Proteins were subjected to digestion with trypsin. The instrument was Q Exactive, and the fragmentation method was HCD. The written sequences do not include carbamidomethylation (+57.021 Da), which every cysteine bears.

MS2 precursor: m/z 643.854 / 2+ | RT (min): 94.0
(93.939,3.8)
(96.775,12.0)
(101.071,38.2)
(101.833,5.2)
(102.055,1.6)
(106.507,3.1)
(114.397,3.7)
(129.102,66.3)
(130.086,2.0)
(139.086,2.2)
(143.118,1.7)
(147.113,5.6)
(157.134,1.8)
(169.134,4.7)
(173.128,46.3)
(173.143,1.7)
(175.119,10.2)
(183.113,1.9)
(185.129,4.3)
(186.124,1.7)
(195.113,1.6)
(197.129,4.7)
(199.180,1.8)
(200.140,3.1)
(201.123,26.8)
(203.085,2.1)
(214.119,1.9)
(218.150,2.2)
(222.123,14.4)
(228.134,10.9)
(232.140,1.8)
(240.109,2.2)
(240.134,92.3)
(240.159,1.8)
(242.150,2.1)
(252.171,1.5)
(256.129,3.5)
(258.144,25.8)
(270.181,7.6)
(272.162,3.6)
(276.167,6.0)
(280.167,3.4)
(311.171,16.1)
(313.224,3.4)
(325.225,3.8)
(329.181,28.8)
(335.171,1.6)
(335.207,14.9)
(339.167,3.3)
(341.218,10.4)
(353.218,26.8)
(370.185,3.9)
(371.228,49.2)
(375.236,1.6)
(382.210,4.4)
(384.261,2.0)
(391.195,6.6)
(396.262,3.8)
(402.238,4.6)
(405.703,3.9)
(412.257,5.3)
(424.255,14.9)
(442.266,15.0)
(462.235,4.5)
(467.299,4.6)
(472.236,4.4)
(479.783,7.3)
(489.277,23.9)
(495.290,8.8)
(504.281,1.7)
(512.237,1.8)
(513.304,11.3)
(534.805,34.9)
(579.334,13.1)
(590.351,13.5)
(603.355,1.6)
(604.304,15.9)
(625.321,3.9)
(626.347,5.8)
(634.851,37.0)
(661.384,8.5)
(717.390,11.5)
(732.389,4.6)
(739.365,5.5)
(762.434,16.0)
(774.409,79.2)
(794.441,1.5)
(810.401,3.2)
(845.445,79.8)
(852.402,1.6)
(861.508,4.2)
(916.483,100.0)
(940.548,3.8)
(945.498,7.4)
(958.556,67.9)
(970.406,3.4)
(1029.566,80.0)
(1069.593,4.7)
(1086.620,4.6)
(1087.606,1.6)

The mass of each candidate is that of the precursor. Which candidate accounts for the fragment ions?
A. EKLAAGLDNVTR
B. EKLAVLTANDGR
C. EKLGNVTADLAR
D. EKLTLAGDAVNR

Answer A: EKLAAGLDNVTR.

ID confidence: 99%
Annotated peaks:
mz,ion
175.119,y1 +R
276.167,y2 +T
375.236,y3 +V
489.277,y4 +N
604.304,y5 +D
717.390,y6 +L
774.409,y7 +G
845.445,y8 +A
916.483,y9 +A
1029.566,y10 +L
579.334,y11^2 +K
258.144,b2 +EK
371.228,b3 +L
442.266,b4 +A
513.304,b5 +A
240.134,b2-18
353.218,b3-18
424.255,b4-18
495.290,b5-18
102.055,a1
634.851,precursor-18^2
157.134,int(LA-28)
173.128,int(VT-28)
183.113,int(VT-18)
185.129,int(LA)
186.124,int(NV-28)
201.123,int(VT)
214.119,int(NV)
242.150,int(AGL)
313.224,int(KLA)
384.261,int(KLAA)